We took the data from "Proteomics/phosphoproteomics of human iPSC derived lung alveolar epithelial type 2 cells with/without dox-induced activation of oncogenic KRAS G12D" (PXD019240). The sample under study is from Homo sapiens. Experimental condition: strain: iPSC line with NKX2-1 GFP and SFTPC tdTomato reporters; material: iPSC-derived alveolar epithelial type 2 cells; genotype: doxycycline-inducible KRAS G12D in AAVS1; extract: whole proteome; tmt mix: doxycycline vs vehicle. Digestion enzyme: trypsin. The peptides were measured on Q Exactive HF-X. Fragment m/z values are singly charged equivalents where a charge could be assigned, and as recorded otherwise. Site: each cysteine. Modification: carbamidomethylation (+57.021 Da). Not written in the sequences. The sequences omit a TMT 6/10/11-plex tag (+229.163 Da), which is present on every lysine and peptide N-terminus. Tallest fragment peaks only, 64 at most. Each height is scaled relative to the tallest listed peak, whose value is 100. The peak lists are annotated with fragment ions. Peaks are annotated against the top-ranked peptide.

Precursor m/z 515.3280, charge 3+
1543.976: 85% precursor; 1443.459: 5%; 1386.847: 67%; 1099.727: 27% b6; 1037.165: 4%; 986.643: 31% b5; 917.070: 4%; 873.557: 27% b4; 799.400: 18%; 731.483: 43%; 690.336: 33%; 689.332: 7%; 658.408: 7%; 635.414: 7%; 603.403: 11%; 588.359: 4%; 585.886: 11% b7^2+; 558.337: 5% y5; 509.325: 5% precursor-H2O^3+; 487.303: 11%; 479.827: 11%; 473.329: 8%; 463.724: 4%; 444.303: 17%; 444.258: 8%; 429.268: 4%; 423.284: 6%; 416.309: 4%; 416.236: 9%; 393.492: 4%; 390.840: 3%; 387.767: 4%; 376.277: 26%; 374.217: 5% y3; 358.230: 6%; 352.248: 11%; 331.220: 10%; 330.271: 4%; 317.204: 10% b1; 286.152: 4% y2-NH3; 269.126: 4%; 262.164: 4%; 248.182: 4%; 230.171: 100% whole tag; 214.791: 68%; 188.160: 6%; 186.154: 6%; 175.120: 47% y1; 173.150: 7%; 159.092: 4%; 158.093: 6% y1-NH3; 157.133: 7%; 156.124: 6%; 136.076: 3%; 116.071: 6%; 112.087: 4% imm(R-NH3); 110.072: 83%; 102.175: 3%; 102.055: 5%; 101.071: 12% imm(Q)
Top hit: SKQAILAAQR (prob. 0.99)
Molecular formula: C62[13C]8H124N18[15N]2O18; Monoisotopic mass: 1542.9612 Da; Mass error: +0.7 ppm; Explained intensity: 40%; Taxon: Homo sapiens; Residues the ladder does not order: K2-A4, A8-Q9